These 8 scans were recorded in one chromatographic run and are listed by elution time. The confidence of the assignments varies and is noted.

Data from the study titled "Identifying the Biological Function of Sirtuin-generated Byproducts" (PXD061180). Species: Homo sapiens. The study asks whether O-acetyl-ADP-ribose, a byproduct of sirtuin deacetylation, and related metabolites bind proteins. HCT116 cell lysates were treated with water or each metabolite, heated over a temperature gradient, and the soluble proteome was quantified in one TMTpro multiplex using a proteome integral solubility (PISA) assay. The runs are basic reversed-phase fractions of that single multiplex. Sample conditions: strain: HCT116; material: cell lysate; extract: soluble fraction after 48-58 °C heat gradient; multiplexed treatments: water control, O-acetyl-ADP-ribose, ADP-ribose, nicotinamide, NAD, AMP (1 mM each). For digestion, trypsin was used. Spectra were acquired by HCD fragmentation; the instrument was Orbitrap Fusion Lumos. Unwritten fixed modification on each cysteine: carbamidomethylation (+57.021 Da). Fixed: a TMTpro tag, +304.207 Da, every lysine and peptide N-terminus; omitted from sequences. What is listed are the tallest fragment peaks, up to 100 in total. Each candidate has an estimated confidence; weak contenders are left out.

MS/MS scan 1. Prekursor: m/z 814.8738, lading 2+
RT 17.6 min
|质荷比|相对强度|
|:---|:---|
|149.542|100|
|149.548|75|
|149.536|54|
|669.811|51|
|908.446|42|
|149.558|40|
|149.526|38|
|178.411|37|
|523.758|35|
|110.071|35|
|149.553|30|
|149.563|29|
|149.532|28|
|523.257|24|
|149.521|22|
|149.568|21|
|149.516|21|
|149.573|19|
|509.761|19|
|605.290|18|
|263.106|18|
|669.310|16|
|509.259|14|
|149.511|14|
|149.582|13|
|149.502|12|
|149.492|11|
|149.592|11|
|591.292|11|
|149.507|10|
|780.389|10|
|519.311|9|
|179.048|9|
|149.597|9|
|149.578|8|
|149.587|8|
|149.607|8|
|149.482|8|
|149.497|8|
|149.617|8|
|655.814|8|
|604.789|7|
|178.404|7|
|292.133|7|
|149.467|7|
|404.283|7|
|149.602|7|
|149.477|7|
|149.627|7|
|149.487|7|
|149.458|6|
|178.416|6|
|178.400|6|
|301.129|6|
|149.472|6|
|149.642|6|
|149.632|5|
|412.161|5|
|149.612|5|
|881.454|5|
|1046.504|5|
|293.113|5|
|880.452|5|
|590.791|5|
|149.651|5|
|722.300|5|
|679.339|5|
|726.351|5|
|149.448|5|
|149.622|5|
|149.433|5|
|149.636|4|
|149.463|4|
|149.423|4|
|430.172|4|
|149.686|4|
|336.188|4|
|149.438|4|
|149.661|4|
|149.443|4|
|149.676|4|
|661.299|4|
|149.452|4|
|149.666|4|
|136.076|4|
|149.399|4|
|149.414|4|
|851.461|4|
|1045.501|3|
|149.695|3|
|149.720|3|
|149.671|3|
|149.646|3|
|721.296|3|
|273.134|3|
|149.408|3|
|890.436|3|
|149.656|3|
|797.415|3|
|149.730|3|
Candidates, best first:
1) VDCTQHYELC (85%)
2) none of these (15%)
Monoisotopic mass: 1627.7295 Da
Cleavage: one end was not made by the enzyme
Identified fragments: 110.07 [immonium H], 136.08 [immonium Y], 179.05 [y1], 292.13 [y2], 404.28 [b1], 519.31 [b2], 523.26 [b6(2+)], 604.79 [b7(2+)], 669.31 [b8(2+)], 679.34 [b3], 721.30 [y5], 780.39 [b4], 880.45 [a5], 881.45 [a5 iso1], 890.44 [b5-18], 908.45 [b5], 1045.50 [b6]

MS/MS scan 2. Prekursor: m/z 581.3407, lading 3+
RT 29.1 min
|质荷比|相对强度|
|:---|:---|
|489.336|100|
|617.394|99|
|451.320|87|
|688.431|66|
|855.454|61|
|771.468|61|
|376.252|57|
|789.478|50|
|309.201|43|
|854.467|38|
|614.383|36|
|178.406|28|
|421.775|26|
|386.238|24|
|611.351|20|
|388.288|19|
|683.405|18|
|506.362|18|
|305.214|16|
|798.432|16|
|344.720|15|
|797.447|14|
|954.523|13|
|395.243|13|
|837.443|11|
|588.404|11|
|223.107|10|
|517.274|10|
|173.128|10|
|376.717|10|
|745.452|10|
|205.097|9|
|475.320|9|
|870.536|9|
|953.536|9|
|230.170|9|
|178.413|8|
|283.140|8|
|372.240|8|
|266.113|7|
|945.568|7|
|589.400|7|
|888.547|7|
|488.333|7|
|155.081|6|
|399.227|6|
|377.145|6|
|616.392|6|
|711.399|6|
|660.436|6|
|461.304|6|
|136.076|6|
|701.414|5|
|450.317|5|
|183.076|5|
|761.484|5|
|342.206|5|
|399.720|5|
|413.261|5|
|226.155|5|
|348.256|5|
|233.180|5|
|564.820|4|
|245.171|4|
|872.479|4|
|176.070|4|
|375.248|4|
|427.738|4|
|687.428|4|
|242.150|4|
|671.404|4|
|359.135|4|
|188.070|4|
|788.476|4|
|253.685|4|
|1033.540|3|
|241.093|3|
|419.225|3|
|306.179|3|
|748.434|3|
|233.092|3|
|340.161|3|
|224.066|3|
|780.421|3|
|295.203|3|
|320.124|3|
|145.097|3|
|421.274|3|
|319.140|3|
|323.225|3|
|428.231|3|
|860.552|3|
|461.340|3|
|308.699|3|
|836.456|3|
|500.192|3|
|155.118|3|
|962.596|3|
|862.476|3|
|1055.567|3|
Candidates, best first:
1) ALQATVGNS(-18.01)YK (90%)
Monoisotopic mass: 1741.0020 Da
Identified fragments: 136.08 [immonium Y], 205.10 [int. S(-18.01)Y-28], 233.09 [int. S(-18.01)Y], 241.09 [int. GNS(-18.01)], 242.15 [int. LQ], 305.21 [intact tag], 340.16 [int. VGNS(-18.01)], 342.21 [y3(2+)], 348.26 [a1], 376.25 [b1], 399.23 [y4(2+)], 419.23 [y5-17(2+)], 427.74 [y5(2+)], 451.32 [y1], 461.34 [a2], 489.34 [b2], 589.40 [a3], 614.38 [y2], 617.39 [b3], 660.44 [a4], 671.40 [b4-17], 683.41 [y3], 688.43 [b4], 761.48 [a5], 771.47 [b5-18], 780.42 [y4-17], 789.48 [b5], 797.45 [y4], 836.46 [y5-18], 837.44 [y5-17], 854.47 [y5], 860.55 [a6], 870.54 [b6-18], 888.55 [b6], 945.57 [b7], 953.54 [y6]

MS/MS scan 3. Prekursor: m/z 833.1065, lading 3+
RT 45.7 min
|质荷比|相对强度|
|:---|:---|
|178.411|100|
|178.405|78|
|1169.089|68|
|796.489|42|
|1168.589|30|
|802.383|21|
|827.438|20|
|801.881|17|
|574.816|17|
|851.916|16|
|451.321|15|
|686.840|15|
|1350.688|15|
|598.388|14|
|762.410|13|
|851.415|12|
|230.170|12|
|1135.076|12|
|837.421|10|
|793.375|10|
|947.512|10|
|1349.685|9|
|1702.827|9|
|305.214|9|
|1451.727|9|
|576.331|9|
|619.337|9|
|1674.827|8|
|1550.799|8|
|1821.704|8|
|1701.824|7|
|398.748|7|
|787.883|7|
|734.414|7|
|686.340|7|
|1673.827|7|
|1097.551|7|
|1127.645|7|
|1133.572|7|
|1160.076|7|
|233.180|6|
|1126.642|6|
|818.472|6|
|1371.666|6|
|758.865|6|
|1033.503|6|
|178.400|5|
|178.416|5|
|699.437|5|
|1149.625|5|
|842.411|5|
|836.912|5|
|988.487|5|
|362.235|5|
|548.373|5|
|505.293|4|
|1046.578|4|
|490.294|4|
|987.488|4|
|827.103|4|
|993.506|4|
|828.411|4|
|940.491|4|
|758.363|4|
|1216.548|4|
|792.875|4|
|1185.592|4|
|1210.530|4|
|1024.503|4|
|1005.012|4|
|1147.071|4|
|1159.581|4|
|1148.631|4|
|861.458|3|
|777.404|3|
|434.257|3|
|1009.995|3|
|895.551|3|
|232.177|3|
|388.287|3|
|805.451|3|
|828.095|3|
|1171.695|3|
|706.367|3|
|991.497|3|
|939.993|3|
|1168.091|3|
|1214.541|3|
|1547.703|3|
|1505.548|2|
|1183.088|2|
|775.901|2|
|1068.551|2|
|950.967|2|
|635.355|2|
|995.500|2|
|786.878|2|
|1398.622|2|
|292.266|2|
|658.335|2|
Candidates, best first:
1) GQESAGIVTSDGSSVPTFK and a sodium ion in place of a proton (+21.982 Da), position not fixed by the fragments (90%)
Identified fragments: 305.21 [intact tag], 362.24 [b1], 398.75 [y4(2+)], 451.32 [y1], 490.29 [b2], 598.39 [y2], 619.34 [b3], 699.44 [y3], 706.37 [b4], 775.90 [y12(2+)], 777.40 [b5], 796.49 [y4], 827.10 [precursor-18(3+)], 827.44 [precursor-17(3+)], 895.55 [y5], 939.99 [y16(2+)], 940.49 [y16(2+) iso1], 947.51 [b7], 995.50 [y17-18(2+)], 1046.58 [b8], 1068.55 [y18(2+)], 1126.64 [y8], 1127.65 [y8 iso1], 1350.69 [y10], 1371.67 [b11], 1451.73 [y11], 1550.80 [y12], 1673.83 [a15], 1674.83 [a15 iso1], 1701.82 [b15], 1702.83 [b15 iso1]

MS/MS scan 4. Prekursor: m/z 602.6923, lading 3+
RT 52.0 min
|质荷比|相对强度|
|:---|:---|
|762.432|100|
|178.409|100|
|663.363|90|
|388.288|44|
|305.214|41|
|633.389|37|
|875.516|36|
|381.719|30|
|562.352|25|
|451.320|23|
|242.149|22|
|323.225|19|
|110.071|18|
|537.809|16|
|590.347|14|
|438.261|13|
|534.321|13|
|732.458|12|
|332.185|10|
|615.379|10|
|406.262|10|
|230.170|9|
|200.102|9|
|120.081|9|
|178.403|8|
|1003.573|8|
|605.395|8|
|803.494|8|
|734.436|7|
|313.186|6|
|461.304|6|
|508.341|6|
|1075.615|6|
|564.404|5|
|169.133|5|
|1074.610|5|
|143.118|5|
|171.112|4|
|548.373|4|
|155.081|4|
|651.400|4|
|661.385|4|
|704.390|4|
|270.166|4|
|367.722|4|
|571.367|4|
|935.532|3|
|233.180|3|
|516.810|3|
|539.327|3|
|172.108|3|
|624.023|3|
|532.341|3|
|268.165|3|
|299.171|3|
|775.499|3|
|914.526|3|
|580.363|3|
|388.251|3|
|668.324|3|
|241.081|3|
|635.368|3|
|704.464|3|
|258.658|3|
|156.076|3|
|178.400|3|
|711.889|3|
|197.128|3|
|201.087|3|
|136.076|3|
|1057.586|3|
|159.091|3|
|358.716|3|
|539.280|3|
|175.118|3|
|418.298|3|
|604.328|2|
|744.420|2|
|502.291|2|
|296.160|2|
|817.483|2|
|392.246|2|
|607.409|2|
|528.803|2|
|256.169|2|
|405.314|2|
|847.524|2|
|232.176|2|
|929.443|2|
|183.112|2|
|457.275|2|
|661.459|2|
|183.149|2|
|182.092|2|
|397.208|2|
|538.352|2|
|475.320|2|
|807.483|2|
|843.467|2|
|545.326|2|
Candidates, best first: unassigned

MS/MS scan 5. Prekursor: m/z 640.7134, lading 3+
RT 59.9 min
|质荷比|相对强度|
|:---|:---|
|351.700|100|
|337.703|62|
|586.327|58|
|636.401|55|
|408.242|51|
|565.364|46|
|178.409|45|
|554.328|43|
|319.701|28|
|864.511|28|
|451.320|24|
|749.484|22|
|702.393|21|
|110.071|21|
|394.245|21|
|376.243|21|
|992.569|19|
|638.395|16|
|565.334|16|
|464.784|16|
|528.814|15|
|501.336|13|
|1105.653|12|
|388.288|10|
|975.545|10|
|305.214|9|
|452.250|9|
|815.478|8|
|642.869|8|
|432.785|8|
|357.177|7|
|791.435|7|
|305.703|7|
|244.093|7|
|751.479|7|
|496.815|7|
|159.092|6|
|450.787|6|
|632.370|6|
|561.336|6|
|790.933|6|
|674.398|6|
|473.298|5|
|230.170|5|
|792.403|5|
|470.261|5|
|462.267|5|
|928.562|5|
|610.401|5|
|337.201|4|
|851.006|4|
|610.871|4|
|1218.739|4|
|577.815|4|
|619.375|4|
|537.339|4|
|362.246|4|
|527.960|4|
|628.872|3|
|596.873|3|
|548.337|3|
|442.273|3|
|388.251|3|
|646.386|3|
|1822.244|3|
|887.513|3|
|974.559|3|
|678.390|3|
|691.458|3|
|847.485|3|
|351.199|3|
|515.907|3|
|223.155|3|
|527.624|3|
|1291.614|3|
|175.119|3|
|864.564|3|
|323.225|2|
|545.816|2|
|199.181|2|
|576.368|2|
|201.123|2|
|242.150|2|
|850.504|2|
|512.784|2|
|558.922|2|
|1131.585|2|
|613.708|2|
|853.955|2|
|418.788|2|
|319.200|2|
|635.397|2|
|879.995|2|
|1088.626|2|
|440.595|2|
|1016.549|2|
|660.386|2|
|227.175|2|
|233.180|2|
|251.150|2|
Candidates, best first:
1) M(+15.99)LHLLQDLANK (99%)
Monoisotopic mass: 1919.1159 Da
Cleavage: one end was not made by the enzyme
Identified fragments: 110.07 [immonium H], 199.18 [int. LL-28], 223.16 [int. LH-28], 227.18 [int. LL], 242.15 [int. LQ], 244.09 [int. QD], 251.15 [int. LH], 305.21 [intact tag], 351.70 [b3(2+)], 357.18 [int. LQD], 408.24 [b4(2+)], 451.32 [y1], 452.25 [b1], 464.78 [b5(2+)], 470.26 [int. LLQD], 501.34 [b2-64], 528.81 [b6(2+)], 537.34 [a2], 548.34 [y2-17], 565.33 [b2], 565.36 [y2], 577.82 [b7-17(2+)], 586.33 [b7(2+)], 619.38 [y3-17], 636.40 [y3], 638.40 [b3-64], 642.87 [b8(2+)], 674.40 [a3], 678.39 [b9(2+)], 702.39 [b3], 749.48 [y4], 751.48 [b4-64], 815.48 [b4], 847.49 [y5-17], 864.51 [y5], 864.56 [b5-64], 928.56 [b5], 974.56 [y6-18], 975.55 [y6-17], 992.57 [y6], 1088.63 [y7-17], 1105.65 [y7], 1218.74 [y8]

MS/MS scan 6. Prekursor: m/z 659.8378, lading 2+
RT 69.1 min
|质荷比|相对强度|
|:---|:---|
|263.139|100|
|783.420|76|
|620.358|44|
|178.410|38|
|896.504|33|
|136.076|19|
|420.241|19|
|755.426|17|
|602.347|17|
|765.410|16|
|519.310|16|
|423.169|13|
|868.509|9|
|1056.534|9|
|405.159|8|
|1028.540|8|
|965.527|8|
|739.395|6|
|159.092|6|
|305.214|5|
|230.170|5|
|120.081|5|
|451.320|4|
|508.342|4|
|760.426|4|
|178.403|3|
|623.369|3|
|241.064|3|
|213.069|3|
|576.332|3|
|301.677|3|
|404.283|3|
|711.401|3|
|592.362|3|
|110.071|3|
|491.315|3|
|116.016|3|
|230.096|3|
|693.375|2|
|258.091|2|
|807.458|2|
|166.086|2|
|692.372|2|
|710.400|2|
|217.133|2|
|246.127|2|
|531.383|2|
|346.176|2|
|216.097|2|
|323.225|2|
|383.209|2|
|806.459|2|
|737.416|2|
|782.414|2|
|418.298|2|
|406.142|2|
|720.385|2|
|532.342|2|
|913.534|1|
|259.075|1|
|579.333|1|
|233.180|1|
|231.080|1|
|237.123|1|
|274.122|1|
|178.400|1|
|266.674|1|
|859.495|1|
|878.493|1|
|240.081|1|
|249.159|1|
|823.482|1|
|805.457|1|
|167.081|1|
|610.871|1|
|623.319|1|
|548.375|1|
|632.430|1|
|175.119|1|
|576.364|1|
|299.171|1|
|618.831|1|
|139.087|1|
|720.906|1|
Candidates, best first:
1) DVTYICPF (99%)
Monoisotopic mass: 1317.6600 Da
Cleavage: one end was not made by the enzyme
Identified fragments: 120.08 [immonium F], 136.08 [immonium Y], 166.09 [y1], 230.10 [int. CP-28], 246.13 [int. IC-28], 258.09 [int. CP], 263.14 [y2], 274.12 [int. IC], 305.21 [intact tag], 405.16 [y3-18], 420.24 [b1], 423.17 [y3], 491.32 [a2], 519.31 [b2], 592.36 [a3], 602.35 [b3-18], 620.36 [b3], 755.43 [a4], 765.41 [b4-18], 783.42 [b4], 868.51 [a5], 878.49 [b5-18], 896.50 [b5], 1028.54 [a6], 1056.53 [b6]

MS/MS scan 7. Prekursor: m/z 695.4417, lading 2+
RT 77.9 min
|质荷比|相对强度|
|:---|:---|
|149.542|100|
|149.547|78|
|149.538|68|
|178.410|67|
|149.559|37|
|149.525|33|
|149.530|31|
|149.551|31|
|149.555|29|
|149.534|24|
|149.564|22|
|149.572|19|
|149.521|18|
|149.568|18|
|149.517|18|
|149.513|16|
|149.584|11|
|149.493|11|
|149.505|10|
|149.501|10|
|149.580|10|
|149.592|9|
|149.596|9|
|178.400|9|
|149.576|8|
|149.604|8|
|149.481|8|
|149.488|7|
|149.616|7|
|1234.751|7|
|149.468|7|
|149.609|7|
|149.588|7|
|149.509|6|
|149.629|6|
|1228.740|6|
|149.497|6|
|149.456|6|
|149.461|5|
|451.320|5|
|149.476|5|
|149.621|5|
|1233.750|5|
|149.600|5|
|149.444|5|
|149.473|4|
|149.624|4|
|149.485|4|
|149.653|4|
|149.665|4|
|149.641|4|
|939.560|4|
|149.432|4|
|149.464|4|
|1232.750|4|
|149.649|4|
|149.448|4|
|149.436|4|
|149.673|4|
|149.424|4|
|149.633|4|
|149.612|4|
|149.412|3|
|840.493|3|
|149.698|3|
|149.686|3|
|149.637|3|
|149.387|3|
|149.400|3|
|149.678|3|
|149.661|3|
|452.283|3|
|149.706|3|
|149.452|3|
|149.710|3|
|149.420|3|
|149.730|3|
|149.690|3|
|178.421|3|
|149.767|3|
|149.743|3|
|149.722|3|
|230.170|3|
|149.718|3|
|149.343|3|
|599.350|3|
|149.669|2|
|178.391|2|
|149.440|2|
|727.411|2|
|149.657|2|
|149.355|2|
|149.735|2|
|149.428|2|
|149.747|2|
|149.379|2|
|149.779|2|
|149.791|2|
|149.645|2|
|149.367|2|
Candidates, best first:
1) FFAGLVK (35%)
2) none of these (65%)
Identified fragments: 451.32 [y1], 452.28 [b1], 599.35 [b2], 727.41 [b4], 840.49 [b5], 939.56 [b6]

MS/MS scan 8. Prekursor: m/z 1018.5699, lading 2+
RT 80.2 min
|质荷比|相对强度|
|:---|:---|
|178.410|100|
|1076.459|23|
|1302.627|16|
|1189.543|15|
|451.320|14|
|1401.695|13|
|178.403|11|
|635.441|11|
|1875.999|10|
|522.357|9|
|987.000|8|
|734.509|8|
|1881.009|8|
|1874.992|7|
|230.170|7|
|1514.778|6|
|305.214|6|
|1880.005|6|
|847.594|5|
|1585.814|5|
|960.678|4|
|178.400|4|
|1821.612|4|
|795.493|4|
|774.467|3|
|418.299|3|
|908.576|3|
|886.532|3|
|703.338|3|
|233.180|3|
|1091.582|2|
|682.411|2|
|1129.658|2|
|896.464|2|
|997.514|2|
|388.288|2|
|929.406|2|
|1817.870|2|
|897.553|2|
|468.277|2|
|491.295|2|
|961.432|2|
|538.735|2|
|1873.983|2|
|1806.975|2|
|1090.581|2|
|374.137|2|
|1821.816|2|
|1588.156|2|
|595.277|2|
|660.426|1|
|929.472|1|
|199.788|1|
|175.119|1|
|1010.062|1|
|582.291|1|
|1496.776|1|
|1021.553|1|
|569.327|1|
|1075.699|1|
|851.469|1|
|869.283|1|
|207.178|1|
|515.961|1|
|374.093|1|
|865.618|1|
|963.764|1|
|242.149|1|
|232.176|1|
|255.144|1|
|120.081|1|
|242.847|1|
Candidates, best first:
1) WDD(-18.01)SGNDIIVLAK (45%)
2) WD(-18.01)DSGNDIIVLAK (40%)
3) none of these (15%)
These differ only in where the modification sits.
Identified fragments (top candidate): 305.21 [intact tag], 451.32 [y1], 491.30 [b1], 522.36 [y2], 635.44 [y3], 703.34 [b3], 734.51 [y4], 847.59 [y5], 960.68 [y6], 961.43 [b6], 1010.06 [precursor-17(2+)], 1075.70 [y7], 1076.46 [b7], 1189.54 [b8], 1302.63 [b9], 1401.70 [b10], 1496.78 [b11-18], 1514.78 [b11], 1585.81 [b12]